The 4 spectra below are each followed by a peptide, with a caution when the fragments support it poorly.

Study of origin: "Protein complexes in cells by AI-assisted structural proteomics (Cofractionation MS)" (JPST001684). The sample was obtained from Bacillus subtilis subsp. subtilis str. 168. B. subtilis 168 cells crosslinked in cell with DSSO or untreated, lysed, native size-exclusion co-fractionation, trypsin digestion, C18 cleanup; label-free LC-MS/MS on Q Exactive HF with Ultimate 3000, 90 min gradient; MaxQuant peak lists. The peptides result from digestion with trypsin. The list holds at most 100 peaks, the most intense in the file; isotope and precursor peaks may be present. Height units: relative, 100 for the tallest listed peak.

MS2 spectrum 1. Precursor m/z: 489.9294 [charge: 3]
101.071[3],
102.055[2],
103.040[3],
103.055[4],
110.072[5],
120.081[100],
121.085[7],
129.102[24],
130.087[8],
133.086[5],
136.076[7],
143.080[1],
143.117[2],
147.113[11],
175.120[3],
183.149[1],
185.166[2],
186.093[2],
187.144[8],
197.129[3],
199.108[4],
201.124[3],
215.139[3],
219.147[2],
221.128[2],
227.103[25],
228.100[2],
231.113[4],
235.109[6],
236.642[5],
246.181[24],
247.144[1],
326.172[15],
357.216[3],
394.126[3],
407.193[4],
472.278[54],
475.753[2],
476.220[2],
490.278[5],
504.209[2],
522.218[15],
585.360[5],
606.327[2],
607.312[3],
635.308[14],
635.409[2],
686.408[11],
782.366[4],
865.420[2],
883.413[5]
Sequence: KYN(deam)DIFTIPEVK [very high, 98%]
Molecular formula: C69H106N14O21
Calculated monoisotopic mass: 1466.7657 Da
Mass error: +0.5 ppm
Bond coverage: 8 of 11
Fragment annotation: 102.055 = Imm-E, 120.081 = Imm-F, 121.085 = Imm-F iso1, 129.102 = y(1)-H2O, 130.087 = y(1)-NH3, 136.076 = Imm-Y, 147.113 = y(1), 187.144 = internal TI-CO, 197.129 = internal TI-H2O, 199.108 = internal PE-CO, 215.139 = internal TI, 227.103 = internal PE, 236.642 = y(4)++, 246.181 = y(2), 326.172 = internal PEV, 357.216 = y(3)-H2O, 394.126 = internal YN(deam)D, 407.193 = b(3), 472.278 = y(4), 504.209 = b(4)-H2O, 522.218 = b(4), 585.360 = y(5), 607.312 = a(5), 635.308 = b(5), 686.408 = y(6), 782.366 = b(6), 865.420 = b(7)-H2O, 883.413 = b(7)

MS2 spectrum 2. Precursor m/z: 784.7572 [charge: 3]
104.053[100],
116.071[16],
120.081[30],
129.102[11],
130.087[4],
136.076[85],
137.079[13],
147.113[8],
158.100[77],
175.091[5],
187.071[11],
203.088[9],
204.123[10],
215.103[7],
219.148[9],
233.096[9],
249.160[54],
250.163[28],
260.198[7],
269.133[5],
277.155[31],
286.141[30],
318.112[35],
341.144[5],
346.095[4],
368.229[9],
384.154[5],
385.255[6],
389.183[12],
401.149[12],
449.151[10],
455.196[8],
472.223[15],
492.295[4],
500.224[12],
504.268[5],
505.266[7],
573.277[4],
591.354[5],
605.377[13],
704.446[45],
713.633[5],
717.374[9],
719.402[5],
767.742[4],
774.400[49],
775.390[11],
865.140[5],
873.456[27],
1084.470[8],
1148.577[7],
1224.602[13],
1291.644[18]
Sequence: ILQHLVPENSSLFVGNSMPIR with an M+1 precursor [high, 90%]
Molecular formula: C105H171N29O30S
Calculated monoisotopic mass: 2350.2467 Da
Bond coverage: 7 of 20
Fragment annotation: 104.053 = Imm-M, 120.081 = Imm-F, 341.144 = internal PEN, 368.229 = y(3)-NH3, 385.255 = y(3), 492.295 = b(4), 605.377 = b(5), 704.446 = b(6), 717.374 = y(6), 774.400 = y(7), 873.456 = y(8)

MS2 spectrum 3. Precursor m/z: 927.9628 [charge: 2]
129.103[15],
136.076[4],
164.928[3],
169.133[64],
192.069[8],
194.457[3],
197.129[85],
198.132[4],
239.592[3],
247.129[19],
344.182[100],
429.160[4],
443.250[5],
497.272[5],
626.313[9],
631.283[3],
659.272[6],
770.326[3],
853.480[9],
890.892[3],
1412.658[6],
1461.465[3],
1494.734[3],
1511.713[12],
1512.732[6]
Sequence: VKPVSN(deam)VQPTDDMVPVE [low, 55%]; VKPVSNVQ(deam)PTDDMVPVE [very low, 20%]; something else [very low, 25%]
Fragment annotation, assuming the first: 169.133 = internal PV-CO, 197.129 = internal PV, 198.132 = internal PV iso1, 247.129 = y(2), 344.182 = y(3), 429.160 = internal PTDD, 443.250 = y(4), 626.313 = internal PVSN(deam)VQ, 659.272 = internal PTDDMV, 853.480 = b(8), 1412.658 = b(13), 1494.734 = b(14)-NH3

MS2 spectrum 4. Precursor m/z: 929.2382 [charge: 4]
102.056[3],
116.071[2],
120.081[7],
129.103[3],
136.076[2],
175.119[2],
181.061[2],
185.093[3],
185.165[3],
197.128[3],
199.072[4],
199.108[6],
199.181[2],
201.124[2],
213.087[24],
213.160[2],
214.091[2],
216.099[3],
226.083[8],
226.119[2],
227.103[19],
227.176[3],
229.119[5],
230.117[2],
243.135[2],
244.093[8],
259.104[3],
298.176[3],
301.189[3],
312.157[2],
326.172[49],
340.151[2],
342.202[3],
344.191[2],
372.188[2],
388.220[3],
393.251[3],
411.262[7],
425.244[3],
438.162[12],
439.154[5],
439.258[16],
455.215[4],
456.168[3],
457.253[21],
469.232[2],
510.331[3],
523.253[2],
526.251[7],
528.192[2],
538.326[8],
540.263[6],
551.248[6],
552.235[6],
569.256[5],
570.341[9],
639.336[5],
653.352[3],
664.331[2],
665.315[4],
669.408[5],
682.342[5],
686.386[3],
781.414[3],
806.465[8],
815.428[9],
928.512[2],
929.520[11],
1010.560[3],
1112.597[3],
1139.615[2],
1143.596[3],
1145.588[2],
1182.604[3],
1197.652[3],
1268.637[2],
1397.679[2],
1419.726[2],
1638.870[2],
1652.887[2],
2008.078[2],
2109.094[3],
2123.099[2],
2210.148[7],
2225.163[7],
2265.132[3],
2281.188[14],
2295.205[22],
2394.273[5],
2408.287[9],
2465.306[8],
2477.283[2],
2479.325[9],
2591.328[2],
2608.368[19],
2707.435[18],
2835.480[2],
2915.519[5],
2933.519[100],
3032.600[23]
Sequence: ENPDLIVPEVE(me)AIATDELLKLEEEGFHVIPNAR [very low, 35%]; ENPDLIVPEVEAIATDE(me)LLKLEEEGFHVIPNAR [very low, 25%]; ENPDLIVPE(me)VEAIATDELLKLEEEGFHVIPNAR [very low, 15%]; ENPDLIVPEVEAIATD(me)ELLKLEEEGFHVIPNAR [very low, 5%]; something else [very low, 20%]
Fragment annotation, assuming the first: 102.056 = a(1), 120.081 = Imm-F, 175.119 = y(1), 185.093 = internal PD-CO, 185.165 = internal IV-CO, 197.128 = internal VP, 199.108 = internal PE-CO, 199.181 = internal LI-CO, 201.124 = internal DL-CO, 213.087 = internal PD, 213.160 = internal IV, 214.091 = internal PD iso1, 216.099 = a(2), 226.083 = b(2)-H2O, 227.103 = internal PE, 227.176 = internal LI, 229.119 = internal DL, 243.135 = internal VE(me), 244.093 = b(2), 326.172 = internal PDL, 342.202 = internal DLI, 425.244 = internal VPEV, 438.162 = b(4)-H2O, 439.154 = b(4)-NH3, 439.258 = internal PDLI, 456.168 = b(4), 457.253 = y(4), 469.232 = internal PEVE(me), 538.326 = internal PDLIV, 551.248 = b(5)-H2O, 552.235 = b(5)-NH3, 569.256 = b(5), 570.341 = y(5), 653.352 = internal PEVE(me)AI, 664.331 = b(6)-H2O, 665.315 = b(6)-NH3, 669.408 = y(6), 682.342 = b(6), 781.414 = b(7), 806.465 = y(7), 1010.560 = y(9), 1139.615 = y(10), 1197.652 = y(21)++, 1268.637 = y(11), 1397.679 = y(12), 1638.870 = y(14), 2109.094 = y(18), 2210.148 = y(19), 2281.188 = y(20), 2394.273 = y(21), 2465.306 = y(22), 2591.328 = y(23)-NH3, 2608.368 = y(23), 2707.435 = y(24), 2915.519 = y(26)-H2O, 2933.519 = y(26), 3032.600 = y(27)